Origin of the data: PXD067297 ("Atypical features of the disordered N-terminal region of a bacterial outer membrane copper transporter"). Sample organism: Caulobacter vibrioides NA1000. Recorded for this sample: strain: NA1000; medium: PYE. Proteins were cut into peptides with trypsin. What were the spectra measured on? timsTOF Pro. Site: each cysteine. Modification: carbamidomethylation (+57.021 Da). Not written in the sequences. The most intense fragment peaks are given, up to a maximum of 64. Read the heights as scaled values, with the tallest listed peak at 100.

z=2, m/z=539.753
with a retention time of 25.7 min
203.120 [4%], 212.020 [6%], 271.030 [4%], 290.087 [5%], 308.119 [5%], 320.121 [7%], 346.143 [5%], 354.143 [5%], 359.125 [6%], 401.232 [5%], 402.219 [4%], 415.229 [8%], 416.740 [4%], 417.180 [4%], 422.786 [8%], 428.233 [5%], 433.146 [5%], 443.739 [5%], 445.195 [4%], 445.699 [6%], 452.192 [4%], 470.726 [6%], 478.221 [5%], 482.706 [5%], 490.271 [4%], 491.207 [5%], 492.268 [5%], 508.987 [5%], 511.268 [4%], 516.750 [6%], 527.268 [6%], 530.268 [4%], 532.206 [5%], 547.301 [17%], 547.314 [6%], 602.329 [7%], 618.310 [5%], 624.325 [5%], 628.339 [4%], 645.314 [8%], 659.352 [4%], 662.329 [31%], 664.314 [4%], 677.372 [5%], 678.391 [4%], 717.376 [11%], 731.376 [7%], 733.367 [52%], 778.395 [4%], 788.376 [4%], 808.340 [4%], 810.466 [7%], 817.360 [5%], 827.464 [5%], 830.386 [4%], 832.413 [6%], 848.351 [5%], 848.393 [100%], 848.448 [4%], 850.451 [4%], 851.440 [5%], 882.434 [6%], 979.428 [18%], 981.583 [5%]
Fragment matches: {"547.301": "y5", "662.329": "y6 +D", "733.367": "y7 +A", "848.393": "y8 +D", "979.428": "y9 +M", "346.143": "b3 +VMD", "417.180": "b4 +A", "532.206": "b5 +D", "401.232": "y3-H2O", "402.219": "y3-NH3", "830.386": "y8-H2O", "203.120": "a2"}
ID: VMDADGAMLR (confidence 99%)
Modified residues: none
Bond coverage: 5 of 9
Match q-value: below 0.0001
Precursor neutral mass: 1077.491 Da
Peptide ends: one end was not made by the enzyme